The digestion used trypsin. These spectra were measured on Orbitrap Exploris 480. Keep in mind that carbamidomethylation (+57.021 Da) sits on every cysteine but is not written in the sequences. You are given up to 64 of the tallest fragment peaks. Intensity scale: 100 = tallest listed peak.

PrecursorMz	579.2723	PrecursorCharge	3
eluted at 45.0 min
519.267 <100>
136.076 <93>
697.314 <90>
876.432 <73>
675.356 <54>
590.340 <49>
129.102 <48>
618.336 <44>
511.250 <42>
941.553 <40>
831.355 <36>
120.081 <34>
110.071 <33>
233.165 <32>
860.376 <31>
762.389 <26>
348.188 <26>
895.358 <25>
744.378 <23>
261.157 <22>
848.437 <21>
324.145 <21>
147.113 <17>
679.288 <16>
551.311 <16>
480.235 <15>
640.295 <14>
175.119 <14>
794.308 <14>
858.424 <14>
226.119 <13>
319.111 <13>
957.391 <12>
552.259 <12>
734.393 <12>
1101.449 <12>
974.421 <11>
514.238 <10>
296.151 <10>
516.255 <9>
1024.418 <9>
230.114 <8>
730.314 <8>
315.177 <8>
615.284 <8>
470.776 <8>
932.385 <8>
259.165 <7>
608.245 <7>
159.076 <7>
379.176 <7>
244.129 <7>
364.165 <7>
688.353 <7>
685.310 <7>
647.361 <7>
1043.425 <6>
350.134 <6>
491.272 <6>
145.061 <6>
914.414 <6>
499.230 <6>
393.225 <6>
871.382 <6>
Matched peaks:
m/z 519.267: b5
m/z 136.076: immonium Y
m/z 697.314: y6
m/z 876.432: b9
m/z 675.356: b7
m/z 590.340: a6
m/z 129.102: y1-H2O
m/z 618.336: b6
m/z 511.250: y4
m/z 120.081: immonium F
m/z 860.376: y7
m/z 762.389: b8
m/z 348.188: y3
m/z 744.378: b8-H2O
m/z 261.157: y2
m/z 848.437: a9
m/z 147.113: y1
m/z 640.295: y5
m/z 858.424: b9-H2O
m/z 957.391: y8-NH3
m/z 734.393: a8
m/z 1101.449: y10-NH3
m/z 974.421: y8
m/z 159.076: internal GT
m/z 244.129: y2-NH3
m/z 647.361: a7
m/z 350.134: internal YGE
m/z 491.272: a5
m/z 145.061: internal GS
Best hit: RFGTGVGSNYGEYSNK
Certainty: near certain, 99%
Next best: n/a
Modifications: none; Molecular formula: C75H110N22O26; Explained intensity: 66%; Bonds covered: 11 of 15; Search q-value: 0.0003; Residues whose order the peaks leave open: R1-G5